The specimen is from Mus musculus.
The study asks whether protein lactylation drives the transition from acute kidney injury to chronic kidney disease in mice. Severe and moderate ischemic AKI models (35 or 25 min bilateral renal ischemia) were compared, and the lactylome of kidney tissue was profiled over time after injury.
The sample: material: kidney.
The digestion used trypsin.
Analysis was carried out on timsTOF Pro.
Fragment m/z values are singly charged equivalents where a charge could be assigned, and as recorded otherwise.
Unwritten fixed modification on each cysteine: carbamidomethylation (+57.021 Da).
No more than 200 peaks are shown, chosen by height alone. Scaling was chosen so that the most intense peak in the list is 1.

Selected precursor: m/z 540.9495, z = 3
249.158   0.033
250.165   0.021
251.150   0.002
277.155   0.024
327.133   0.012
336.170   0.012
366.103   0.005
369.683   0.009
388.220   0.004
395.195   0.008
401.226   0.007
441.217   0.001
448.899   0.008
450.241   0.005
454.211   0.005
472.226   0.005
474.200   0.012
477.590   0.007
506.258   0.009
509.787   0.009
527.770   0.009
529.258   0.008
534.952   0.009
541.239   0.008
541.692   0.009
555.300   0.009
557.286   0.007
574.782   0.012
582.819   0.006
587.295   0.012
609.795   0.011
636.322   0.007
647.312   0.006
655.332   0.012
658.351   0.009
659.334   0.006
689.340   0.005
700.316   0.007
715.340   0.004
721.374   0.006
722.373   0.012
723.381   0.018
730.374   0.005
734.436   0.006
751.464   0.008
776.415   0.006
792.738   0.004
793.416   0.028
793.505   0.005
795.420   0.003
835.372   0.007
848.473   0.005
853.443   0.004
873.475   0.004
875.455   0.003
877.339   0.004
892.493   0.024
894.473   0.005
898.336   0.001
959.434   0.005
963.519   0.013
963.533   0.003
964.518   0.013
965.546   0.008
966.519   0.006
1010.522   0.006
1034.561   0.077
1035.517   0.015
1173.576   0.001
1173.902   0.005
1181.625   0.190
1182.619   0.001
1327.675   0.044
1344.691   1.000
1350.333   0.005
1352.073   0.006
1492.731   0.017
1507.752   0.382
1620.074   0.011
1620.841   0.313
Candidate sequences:
- IYYFAAVAHLHMGK, probability 99%
Mass error: -1.0 ppm | Bond coverage: 8 of 13 | From protein: Tyrosine-protein phosphatase non-receptor type 23 (Ptpn23, Q6PB44) | Location: 245-258 | Species: Mus musculus | Measured neutral mass: 1619.827 Da | Order taken from the database: H9-K14
Assigned peaks: a(2) (249.158), internal HL (251.150), b(2) (277.155), internal YY (327.133), y(12)+++ (448.899), internal YYF (474.200), p-H2O+++ (534.952), y(6) (722.373), y(7) (793.416), y(8)-NH3 (875.455), y(8) (892.493), y(9) (963.519), y(9) 13C (964.518), y(10) (1034.561), y(11) (1181.625), y(11) 13C (1182.619), y(12)-NH3 (1327.675), y(12) (1344.691), y(13) (1507.752), p (1620.841)